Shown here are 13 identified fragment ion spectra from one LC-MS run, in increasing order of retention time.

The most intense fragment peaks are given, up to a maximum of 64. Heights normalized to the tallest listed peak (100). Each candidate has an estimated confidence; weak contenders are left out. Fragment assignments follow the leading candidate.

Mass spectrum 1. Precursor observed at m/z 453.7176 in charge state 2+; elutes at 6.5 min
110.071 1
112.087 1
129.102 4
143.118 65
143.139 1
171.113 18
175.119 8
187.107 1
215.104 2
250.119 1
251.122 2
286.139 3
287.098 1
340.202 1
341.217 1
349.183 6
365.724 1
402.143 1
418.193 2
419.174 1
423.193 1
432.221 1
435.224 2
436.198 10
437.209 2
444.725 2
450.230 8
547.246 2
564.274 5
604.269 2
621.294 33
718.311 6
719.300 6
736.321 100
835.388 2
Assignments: 175.119 is y1 +R | 349.183 is y3 +SS | 450.230 is y4 +T | 564.274 is y5 +N | 621.294 is y6 +G | 736.321 is y7 +D | 835.388 is y8 +V | 171.113 is b2 +AV | 286.139 is b3 +D | 432.221 is y4-H2O | 547.246 is y5-NH3 | 604.269 is y6-NH3 | 718.311 is y7-H2O | 719.300 is y7-NH3 | 143.118 is a2 | 187.107 is internal VD-CO | 215.104 is internal VD | 287.098 is internal DGN | 112.087 is R-NH3 immonium
Putative peptide: AVDGNTSSR
Est. probability: 99%
Explained intensity: 89%
Backbone bonds with an ion: 7 of 8
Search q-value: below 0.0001
Protein match: Serine/threonine protein kinase (Amuc_0196, B2UM91)
Location: 411-419
Stretches of unproven order: none

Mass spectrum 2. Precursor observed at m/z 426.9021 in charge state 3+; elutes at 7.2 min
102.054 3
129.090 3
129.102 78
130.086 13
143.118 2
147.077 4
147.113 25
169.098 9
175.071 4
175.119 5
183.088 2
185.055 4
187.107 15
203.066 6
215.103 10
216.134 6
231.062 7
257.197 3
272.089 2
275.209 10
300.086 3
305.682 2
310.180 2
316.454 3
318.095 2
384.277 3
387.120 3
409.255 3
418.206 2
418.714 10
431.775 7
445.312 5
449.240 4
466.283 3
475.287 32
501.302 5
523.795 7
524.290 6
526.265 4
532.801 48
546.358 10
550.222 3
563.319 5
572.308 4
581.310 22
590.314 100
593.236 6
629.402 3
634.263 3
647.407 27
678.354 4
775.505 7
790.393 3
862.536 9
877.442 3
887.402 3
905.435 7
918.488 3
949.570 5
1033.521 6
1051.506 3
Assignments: 147.113 is y1 +K | 275.209 is y2 +K | 445.312 is y4 +GL | 546.358 is y5 +T | 647.407 is y6 +T | 775.505 is y7 +K | 862.536 is y8 +S | 431.775 is y8++ | 949.570 is y9 +S | 475.287 is y9++ | 532.801 is y10++ +D | 590.314 is y11++ +D | 215.103 is b2 +VD | 129.102 is y1-H2O | 130.086 is y1-NH3 | 257.197 is y2-H2O | 629.402 is y6-H2O | 466.283 is y9-H2O++ | 523.795 is y10-H2O++ | 524.290 is y10-NH3++ | 581.310 is y11-H2O++ | 187.107 is a2 | 147.077 is internal SS-CO | 175.071 is internal SS | 185.055 is internal DS-H2O | 203.066 is internal DS | 216.134 is internal SK | 231.062 is internal DD | 318.095 is internal DDS
Putative peptide: VDDSSKTTGLKK
Est. probability: 99%
Explained intensity: 80%
Backbone bonds with an ion: 10 of 11
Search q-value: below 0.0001
Protein match: Verru_Chthon cassette protein A (Amuc_0172, B2ULX2)
Location: 199-210
Stretches of unproven order: G9-L10

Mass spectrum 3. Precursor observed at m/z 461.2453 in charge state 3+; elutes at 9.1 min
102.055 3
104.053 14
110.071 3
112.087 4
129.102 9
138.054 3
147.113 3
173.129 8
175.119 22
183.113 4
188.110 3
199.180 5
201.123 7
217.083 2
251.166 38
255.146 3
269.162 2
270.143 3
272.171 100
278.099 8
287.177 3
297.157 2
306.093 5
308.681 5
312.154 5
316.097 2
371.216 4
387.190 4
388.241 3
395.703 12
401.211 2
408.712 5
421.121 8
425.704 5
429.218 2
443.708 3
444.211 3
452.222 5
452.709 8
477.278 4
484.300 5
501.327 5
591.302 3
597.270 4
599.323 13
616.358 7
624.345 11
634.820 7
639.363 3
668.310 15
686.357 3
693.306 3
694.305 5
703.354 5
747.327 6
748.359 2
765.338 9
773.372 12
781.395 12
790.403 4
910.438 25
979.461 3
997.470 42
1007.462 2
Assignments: 175.119 is y1 +R | 272.171 is y2 +P | 591.302 is y10++ | 634.820 is y11++ +S | 201.123 is b2 +LS | 255.146 is y2-NH3 | 183.113 is b2-H2O | 312.154 is b3-H2O | 173.129 is a2 | 102.055 is E immonium | 110.071 is H immonium | 112.087 is R-NH3 immonium
Putative peptide: LSEIASTRHDPR
Est. probability: 90%
Explained intensity: 31%
Backbone bonds with an ion: 4 of 11
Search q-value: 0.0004
Protein match: AMP nucleosidase (Amuc_1504, B2UL52)
Location: 17-28
Stretches of unproven order: E3-D10

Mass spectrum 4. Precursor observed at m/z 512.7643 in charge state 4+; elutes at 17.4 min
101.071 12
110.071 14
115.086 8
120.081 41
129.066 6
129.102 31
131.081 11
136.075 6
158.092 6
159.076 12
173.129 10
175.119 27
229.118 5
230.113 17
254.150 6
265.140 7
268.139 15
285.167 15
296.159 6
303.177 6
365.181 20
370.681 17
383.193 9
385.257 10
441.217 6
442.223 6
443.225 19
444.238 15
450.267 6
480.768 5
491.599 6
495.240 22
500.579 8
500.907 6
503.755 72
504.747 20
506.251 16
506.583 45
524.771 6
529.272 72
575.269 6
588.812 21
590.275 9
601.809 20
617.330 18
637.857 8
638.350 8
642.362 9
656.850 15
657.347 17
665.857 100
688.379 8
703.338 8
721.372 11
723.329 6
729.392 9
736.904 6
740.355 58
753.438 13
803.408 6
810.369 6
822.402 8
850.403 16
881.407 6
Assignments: 617.330 is y11++ | 665.857 is y12++ +P | 444.238 is y12+++ | 230.113 is b2 +TQ | 443.225 is b4 +VN | 129.102 is y1-H2O | 656.850 is y12-H2O++ | 657.347 is y12-NH3++ | 721.372 is y13-NH3++ | 101.071 is Q immonium | 120.081 is F immonium
Putative peptide: TQVNFQPGTLASRDRETK
Est. probability: 90%
Explained intensity: 28%
Backbone bonds with an ion: 4 of 17
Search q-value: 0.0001
Protein match: Uncharacterized protein (Amuc_0364, B2UMZ7)
Location: 136-153
Stretches of unproven order: T1-Q2, V3-N4, F5-Q6, G8-K18

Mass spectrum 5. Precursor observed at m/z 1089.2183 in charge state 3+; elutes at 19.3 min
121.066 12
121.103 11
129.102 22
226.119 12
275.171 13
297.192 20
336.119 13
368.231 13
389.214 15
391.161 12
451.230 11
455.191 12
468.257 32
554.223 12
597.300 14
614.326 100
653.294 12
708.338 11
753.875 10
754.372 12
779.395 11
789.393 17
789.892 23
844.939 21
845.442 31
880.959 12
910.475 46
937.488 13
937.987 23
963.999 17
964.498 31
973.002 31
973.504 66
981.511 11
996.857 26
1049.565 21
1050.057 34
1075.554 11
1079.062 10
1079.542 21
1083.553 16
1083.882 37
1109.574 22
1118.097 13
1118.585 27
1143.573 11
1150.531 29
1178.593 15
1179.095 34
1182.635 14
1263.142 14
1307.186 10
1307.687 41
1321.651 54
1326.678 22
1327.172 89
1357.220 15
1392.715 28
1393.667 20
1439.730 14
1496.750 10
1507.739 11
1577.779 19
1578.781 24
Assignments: 275.171 is y2 +KQ | 389.214 is y3 +N | 614.326 is y5 +PQ | 910.475 is y8 +PAQ | 981.511 is y9 +A | 1109.574 is y10 +Q | 1321.651 is y12 +PD | 844.939 is y16++ | 1049.565 is y21++ | 1118.097 is y22++ +H | 1307.186 is y25++ +SYK | 336.119 is b3 +YDG | 554.223 is b5 +FA | 653.294 is b6 +V | 753.875 is b14++ | 1577.779 is b15 +A | 789.393 is b15++ | 937.488 is b18++ +PAK | 973.002 is b19++ +A | 1178.593 is b23++ | 1326.678 is b26++ +PAQ | 597.300 is y5-NH3 | 1150.531 is b10-H2O | 963.999 is b19-H2O++ | 1083.553 is precursor-NH3+++ | 226.119 is internal QP | 297.192 is internal PAK | 368.231 is internal APAK | 391.161 is internal DGFA | 468.257 is internal PQNK | 754.372 is b14++ M+1 | 789.892 is b15++ M+1 | 845.442 is y16++ M+1 | 937.987 is b18++ M+1 | 964.498 is b19-H2O++ M+1 | 973.504 is b19++ M+1 | 1050.057 is y21++ M+1 | 1083.882 is precursor-NH3+++ M+1 | 1179.095 is b23++ M+1 | 1578.781 is b15 M+1
Putative peptide: YDGFAVSYKHPAAVAPAKAPDQAPAQPQNKQ
Est. probability: 99%
Explained intensity: 68%
Backbone bonds with an ion: 15 of 30
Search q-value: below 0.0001
Protein match: Tetratricopeptide repeat protein (Amuc_0543, B2UP11)
Location: 310-340
Stretches of unproven order: Y1-G3, F4-A5, S7-K9, P11-V14, P16-K18, P20-D21, P24-Q26, P27-Q28, K30-Q31

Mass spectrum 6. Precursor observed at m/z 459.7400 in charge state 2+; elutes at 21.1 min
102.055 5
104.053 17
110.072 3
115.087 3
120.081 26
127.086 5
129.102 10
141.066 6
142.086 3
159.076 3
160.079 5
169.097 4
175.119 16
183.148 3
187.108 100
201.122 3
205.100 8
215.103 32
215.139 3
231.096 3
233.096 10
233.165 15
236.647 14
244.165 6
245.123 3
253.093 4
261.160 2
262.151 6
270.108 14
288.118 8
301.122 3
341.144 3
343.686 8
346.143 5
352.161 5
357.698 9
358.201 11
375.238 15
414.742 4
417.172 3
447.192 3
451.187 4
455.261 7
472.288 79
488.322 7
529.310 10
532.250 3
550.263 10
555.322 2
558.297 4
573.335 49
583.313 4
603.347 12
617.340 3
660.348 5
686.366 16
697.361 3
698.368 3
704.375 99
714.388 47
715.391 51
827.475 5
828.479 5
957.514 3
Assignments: 175.119 is y1 +R | 262.151 is y2 +S | 375.238 is y3 +L | 472.288 is y4 +P | 236.647 is y4++ | 573.335 is y5 +T | 704.375 is y6 +M | 215.103 is b2 +DV | 346.143 is b3 +M | 447.192 is b4 +T | 245.123 is y2-NH3 | 455.261 is y4-NH3 | 555.322 is y5-H2O | 686.366 is y6-H2O | 343.686 is y6-H2O++ | 187.108 is a2 | 201.122 is internal LS | 205.100 is internal MT-CO | 233.096 is internal MT | 104.053 is M immonium
Putative peptide: DVMTPLSR
Est. probability: 99%
Explained intensity: 59%
Backbone bonds with an ion: 6 of 7
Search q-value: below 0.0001
Protein match: Inosine-5'-monophosphate dehydrogenase (guaB, B2UQ38)
Location: 151-158
Stretches of unproven order: D1-V2

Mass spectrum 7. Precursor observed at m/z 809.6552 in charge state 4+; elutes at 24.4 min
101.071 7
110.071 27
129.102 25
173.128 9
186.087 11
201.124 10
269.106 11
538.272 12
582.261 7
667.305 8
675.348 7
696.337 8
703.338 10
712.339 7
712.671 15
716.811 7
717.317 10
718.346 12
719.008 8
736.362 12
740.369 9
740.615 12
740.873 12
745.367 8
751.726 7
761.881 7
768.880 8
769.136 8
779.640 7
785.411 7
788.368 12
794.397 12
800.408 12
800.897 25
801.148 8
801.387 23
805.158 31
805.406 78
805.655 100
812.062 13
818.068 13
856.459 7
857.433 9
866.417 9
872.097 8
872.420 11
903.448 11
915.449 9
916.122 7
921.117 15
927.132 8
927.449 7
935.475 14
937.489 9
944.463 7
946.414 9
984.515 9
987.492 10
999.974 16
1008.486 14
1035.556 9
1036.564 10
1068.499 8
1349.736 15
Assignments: 785.411 is y7 | 856.459 is y8 +A | 984.515 is y9 +Q | 675.348 is y12++ +EHV | 857.433 is y22+++ | 1008.486 is b17++ | 718.346 is b18+++ +H | 872.097 is b22+++ | 921.117 is b23+++ +F | 999.974 is b17-NH3++ | 1068.499 is b18-NH3++ | 101.071 is a1 | 805.158 is precursor-H2O++++ | 805.406 is precursor-NH3++++ | 110.071 is H immonium | 805.655 is precursor-NH3++++ M+1
Putative peptide: QSQGKHEQAHRQQITEEHVQAYFKSLAG
Est. probability: 90%
Explained intensity: 41%
Backbone bonds with an ion: 9 of 27
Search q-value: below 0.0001
Protein match: Uncharacterized phage-associated protein-like protein (Amuc_2017, B2UP56)
Location: 134-161
Stretches of unproven order: Q1-H6, E7-E16, K24-G28

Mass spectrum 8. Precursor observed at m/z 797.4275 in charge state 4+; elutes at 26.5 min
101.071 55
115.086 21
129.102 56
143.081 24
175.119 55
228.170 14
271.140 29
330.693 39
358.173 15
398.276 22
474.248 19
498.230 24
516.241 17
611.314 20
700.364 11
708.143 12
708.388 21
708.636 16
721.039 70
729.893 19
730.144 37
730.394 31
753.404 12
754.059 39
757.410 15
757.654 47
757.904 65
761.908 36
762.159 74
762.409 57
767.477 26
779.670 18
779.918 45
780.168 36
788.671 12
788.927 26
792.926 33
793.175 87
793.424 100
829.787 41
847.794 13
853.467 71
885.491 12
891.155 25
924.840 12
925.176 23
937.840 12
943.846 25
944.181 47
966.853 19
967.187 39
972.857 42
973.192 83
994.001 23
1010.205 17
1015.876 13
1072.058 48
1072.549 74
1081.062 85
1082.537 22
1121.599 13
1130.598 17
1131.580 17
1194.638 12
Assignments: 175.119 is y1 +R | 330.693 is y5++ | 474.248 is y8++ +TGE | 1081.062 is y19++ | 721.039 is y19+++ | 1130.598 is y20++ +V | 754.059 is y20+++ | 1194.638 is y21++ +K | 829.787 is y22+++ +V | 853.467 is y23+++ +A | 891.155 is y24+++ +I | 924.840 is y25+++ +T | 943.846 is y26+++ +G | 972.857 is y27+++ +S | 729.893 is y27++++ | 761.908 is y28++++ +Q | 779.670 is y29++++ +A | 143.081 is b2 +AA | 271.140 is b3 +Q | 358.173 is b4 +S | 516.241 is b6 +GT | 700.364 is b8 +IA | 1072.058 is y19-H2O++ | 1072.549 is y19-NH3++ | 498.230 is b6-H2O | 611.314 is b7-H2O | 115.086 is a2 | 792.926 is precursor-H2O++++ | 793.175 is precursor-NH3++++ | 228.170 is internal VK | 398.276 is internal AVKV | 101.071 is Q immonium | 730.144 is y27++++ M+1 | 730.394 is y27++++ M+2 | 762.159 is y28++++ M+1 | 762.409 is y28++++ M+2 | 779.918 is y29++++ M+1 | 780.168 is y29++++ M+2 | 793.424 is precursor-NH3++++ M+1 | 925.176 is y25+++ M+1 | 944.181 is y26+++ M+1 | 973.192 is y27+++ M+1
Putative peptide: AAQSGTIAVKVPASSLLMTRQETGETRLDR
Est. probability: 90%
Explained intensity: 76%
Backbone bonds with an ion: 14 of 29
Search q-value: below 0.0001
Protein match: Alpha-1,3-galactosidase B (glaB, B2UNU8)
Location: 61-90
Stretches of unproven order: P12-E22, T23-E25, T26-D29

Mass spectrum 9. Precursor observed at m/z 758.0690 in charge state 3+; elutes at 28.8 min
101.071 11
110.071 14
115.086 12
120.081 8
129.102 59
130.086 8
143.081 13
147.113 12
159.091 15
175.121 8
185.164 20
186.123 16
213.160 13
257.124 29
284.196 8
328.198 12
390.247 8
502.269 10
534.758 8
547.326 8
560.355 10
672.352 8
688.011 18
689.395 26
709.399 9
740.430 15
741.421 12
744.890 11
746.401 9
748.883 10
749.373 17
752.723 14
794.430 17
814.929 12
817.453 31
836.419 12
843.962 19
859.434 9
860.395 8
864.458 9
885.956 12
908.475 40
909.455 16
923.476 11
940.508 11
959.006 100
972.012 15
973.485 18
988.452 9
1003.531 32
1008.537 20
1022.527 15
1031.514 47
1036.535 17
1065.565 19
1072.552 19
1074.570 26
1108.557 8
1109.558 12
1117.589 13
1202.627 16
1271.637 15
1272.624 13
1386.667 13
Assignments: 147.113 is y1 +K | 744.890 is y13++ | 794.430 is y14++ +V | 843.962 is y15++ +V | 908.475 is y16++ +E | 959.006 is y17++ +T | 1008.537 is y18++ +V | 1065.565 is y19++ +N | 143.081 is b2 +AA | 257.124 is b3 +N | 1202.627 is b11 | 129.102 is y1-H2O | 130.086 is y1-NH3 | 115.086 is a2 | 120.081 is F immonium
Putative peptide: AANVTEVVFDRGGFKFCGKVK
Est. probability: 90%
Explained intensity: 35%
Backbone bonds with an ion: 9 of 20
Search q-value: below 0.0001
Protein match: Large ribosomal subunit protein uL18 (rplR, B2UQM6)
Location: 87-107
Stretches of unproven order: F9-R11, G12-V20
Probably co-isolated: IVTDKSEEAVQAWQEAVSKR [z=3] - 213.160 is b2 | 390.247 is y3 | 560.355 is y5 | 689.395 is y6 | 817.453 is y7 | 973.485 is b9 | 1003.531 is y8 | 1072.552 is b10 | 1074.570 is y9

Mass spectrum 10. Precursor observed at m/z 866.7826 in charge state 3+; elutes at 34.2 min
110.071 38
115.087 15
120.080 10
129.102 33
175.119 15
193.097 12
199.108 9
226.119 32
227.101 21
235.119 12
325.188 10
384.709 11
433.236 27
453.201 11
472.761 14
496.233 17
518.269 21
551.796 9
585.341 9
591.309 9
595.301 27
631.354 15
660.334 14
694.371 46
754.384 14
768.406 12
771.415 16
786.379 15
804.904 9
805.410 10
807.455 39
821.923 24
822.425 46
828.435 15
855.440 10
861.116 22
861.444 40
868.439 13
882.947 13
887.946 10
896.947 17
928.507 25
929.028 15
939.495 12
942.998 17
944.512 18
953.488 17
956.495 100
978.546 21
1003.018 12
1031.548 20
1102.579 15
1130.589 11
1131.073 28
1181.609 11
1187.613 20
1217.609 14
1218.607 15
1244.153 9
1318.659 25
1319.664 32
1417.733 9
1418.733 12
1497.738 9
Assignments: 175.119 is y1 +R | 496.233 is y4 +FCA | 595.301 is y5 +V | 694.371 is y6 +V | 807.455 is y7 +L | 944.512 is y8 +H | 472.761 is y8++ | 1031.548 is y9 +S | 1102.579 is y10 +A | 551.796 is y10++ | 1217.609 is y11 +D | 1318.659 is y12 +T | 1417.733 is y13 +V | 821.923 is y15++ +PQ | 585.341 is b5 | 771.415 is b6 +W | 828.435 is b7 +G | 956.495 is b8 +Q | 1181.609 is b10 +PQ | 591.309 is b10++ | 754.384 is b6-NH3 | 518.269 is b9-H2O++ | 226.119 is internal QP | 325.188 is internal PQV | 110.071 is H immonium | 120.080 is F immonium | 822.425 is y15++ M+1 | 1218.607 is y11 M+1 | 1319.664 is y12 M+1 | 1418.733 is y13 M+1
Putative peptide: LREVSWGQPQVTDASHLVVFCAR
Est. probability: 99%
Explained intensity: 56%
Backbone bonds with an ion: 15 of 22
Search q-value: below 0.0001
Protein match: Nitroreductase (Amuc_1440, B2UKY9)
Location: 65-87
Stretches of unproven order: L1-S5, P9-Q10, F20-A22

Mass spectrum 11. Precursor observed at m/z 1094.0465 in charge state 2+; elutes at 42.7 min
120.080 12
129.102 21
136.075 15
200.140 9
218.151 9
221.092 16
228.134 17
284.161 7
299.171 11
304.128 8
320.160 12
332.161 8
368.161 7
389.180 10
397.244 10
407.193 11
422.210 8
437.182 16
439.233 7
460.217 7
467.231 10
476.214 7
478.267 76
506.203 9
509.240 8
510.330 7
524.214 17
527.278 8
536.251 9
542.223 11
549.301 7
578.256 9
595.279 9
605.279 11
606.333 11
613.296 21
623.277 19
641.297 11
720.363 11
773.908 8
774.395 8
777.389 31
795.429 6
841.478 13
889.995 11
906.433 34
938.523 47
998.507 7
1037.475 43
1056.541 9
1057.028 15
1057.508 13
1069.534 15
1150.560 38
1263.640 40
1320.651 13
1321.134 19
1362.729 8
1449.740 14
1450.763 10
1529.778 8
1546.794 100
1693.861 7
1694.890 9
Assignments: 218.151 is y2 +AK | 478.267 is y4 +PY | 549.301 is y5 +A | 606.333 is y6 +G | 720.363 is y7 +N | 777.389 is y8 +G | 906.433 is y9 +E | 1037.475 is y10 +M | 1150.560 is y11 +L | 1263.640 is y12 +L | 1362.729 is y13 +V | 1449.740 is y14 +S | 1546.794 is y15 +P | 773.908 is y15++ | 1693.861 is y16 +F | 221.092 is b2 +YG | 320.160 is b3 +V | 407.193 is b4 +S | 641.297 is b6 +SF | 129.102 is y1-H2O | 200.140 is y2-H2O | 1529.778 is y15-NH3 | 389.180 is b4-H2O | 476.214 is b5-H2O | 623.277 is b6-H2O | 613.296 is a6 | 284.161 is internal PSV | 332.161 is internal SFP | 397.244 is internal PSVL | 510.330 is internal PSVLL | 120.080 is F immonium | 136.075 is Y immonium
Putative peptide: YGVSSFPSVLLMEGNGAPYAK
Est. probability: 99%
Explained intensity: 63%
Backbone bonds with an ion: 17 of 20
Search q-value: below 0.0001
Protein match: Thioredoxin domain (Amuc_1841, B2UN47)
Location: 108-128
Stretches of unproven order: Y1-G2, P18-Y19, A20-K21

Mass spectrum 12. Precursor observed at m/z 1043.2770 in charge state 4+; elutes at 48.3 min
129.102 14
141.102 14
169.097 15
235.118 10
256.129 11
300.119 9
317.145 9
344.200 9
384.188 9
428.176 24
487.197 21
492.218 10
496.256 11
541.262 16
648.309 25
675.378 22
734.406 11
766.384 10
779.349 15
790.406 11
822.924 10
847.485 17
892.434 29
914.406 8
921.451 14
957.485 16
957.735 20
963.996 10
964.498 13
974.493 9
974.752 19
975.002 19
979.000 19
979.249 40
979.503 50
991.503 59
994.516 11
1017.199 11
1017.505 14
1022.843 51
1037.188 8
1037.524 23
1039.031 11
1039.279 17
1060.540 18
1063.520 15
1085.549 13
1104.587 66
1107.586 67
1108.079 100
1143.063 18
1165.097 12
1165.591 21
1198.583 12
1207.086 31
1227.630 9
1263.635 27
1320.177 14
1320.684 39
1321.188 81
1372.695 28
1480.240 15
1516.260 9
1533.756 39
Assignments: 675.378 is y6 | 790.406 is y7 +D | 921.451 is y8 +M | 1063.520 is y10 +AA | 963.996 is y17++ | 1085.549 is y19++ +QD | 1143.063 is y20++ +D | 1207.086 is y21++ +Q | 1263.635 is y22++ +I | 1320.177 is y23++ +L | 1533.756 is y27++ | 1022.843 is y27+++ | 1060.540 is y28+++ +I | 979.000 is y35++++ | 492.218 is b5 | 648.309 is b7 +GV | 779.349 is b8 +M | 892.434 is b9 +L | 991.503 is b10 +V | 496.256 is b10++ | 1104.587 is b11 +I | 766.384 is b15++ | 822.924 is b16++ +L | 129.102 is y1-H2O | 1198.583 is y21-NH3++ | 1039.031 is precursor-NH3++++ | 300.119 is internal PSD | 344.200 is internal VML | 428.176 is internal PSDQ | 541.262 is internal PSDQL | 964.498 is y17++ M+1 | 979.249 is y35++++ M+1 | 979.503 is y35++++ M+2 | 1039.279 is precursor-NH3++++ M+1 | 1320.684 is y23++ M+1 | 1321.188 is y23++ M+2
Putative peptide: AADPHGVMLVIPSDQLIQDQDSFRTLMKAAMDTAAREK
Est. probability: 90%
Explained intensity: 62%
Backbone bonds with an ion: 17 of 37
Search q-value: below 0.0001
Protein match: mannose-1-phosphate guanylyltransferase (Amuc_1192, B2URD2)
Location: 100-137
Stretches of unproven order: A1-D3, P4-H5, G6-V7, P12-Q15, Q20-D21, S22-K28, T33-K38

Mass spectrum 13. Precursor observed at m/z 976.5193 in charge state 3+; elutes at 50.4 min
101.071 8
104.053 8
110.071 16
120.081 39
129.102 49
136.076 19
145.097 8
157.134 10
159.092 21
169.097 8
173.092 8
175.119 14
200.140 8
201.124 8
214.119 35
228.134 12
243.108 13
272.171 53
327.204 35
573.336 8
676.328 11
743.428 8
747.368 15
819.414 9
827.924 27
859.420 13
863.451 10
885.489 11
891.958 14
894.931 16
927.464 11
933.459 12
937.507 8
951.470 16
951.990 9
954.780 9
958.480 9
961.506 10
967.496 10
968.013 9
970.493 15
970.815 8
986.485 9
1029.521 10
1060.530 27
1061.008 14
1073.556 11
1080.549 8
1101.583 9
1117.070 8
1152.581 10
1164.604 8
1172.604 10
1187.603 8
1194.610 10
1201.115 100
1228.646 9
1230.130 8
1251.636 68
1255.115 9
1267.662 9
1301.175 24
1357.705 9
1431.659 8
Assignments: 175.119 is y1 +R | 573.336 is y5 | 859.420 is y15++ | 894.931 is y16++ +A | 951.470 is y17++ +L | 1060.530 is y19++ +FA | 1117.070 is y20++ +L | 1152.581 is y21++ +A | 1201.115 is y22++ +P | 1251.636 is y23++ +T | 1301.175 is y24++ +V | 1357.705 is y25++ +L | 214.119 is b2 +VN | 327.204 is b3 +L | 169.097 is internal PA | 200.140 is internal NL-CO | 201.124 is internal VT | 228.134 is internal NL | 101.071 is Q immonium | 104.053 is M immonium | 120.081 is F immonium
Putative peptide: VNLVTPALFALASTPEEMARQDVEAVR
Est. probability: 90%
Explained intensity: 46%
Backbone bonds with an ion: 12 of 26
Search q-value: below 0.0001
Protein match: Endonuclease III (nth, B2UP17)
Location: 48-74
Stretches of unproven order: V1-N2, F9-A10, S13-D22, V23-V26

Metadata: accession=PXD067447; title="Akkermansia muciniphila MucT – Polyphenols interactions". The specimen is from Akkermansia muciniphila ATCC BAA-835. The sample: strain: MucT (ATCC BAA-835); material: cells; medium: basal medium; treatment: vehicle control; time: 21 h. The enzyme used for digestion was trypsin. The instrument was Orbitrap Exploris 480, and the fragmentation method was HCD.